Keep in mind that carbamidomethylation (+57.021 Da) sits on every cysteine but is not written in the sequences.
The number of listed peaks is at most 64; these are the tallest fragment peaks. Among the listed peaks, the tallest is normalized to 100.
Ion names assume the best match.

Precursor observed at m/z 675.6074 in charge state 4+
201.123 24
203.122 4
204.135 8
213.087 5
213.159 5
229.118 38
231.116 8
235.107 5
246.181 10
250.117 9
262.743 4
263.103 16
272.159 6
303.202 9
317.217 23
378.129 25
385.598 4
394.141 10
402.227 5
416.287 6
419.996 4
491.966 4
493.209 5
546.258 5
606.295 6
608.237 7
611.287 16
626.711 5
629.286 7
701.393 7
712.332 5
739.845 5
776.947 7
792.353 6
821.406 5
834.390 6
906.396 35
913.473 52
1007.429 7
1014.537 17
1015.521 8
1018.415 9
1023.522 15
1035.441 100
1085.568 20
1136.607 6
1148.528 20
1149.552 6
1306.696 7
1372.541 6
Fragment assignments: 246.18 (y2) | 250.12 (a2) | 317.22 (y3) | 416.29 (y4) | 906.40 (b7) | 1018.42 (b8-NH3) | 1035.44 (b8) | 1148.53 (b9)
Top candidate: NYERDLDEIPAEVRENLNIVAVK (confidence 90%)
Mods: none | Chemical formula: C117H191N33O40 | Theoretical neutral mass: 2698.3926 Da | Intensity explained: 34% | Bonds covered: 6 of 22 | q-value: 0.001 | From protein: Lon protease (lon, P55995) | Location: 802-824 | Species: Helicobacter pylori

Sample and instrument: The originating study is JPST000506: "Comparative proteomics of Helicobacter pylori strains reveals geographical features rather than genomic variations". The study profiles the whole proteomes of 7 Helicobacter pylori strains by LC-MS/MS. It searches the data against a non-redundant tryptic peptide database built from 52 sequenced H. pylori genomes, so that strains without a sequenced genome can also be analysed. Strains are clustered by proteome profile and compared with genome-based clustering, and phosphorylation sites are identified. Conditions of this sample: organism: Helicobacter pylori. Enzyme used for proteolysis: trypsin.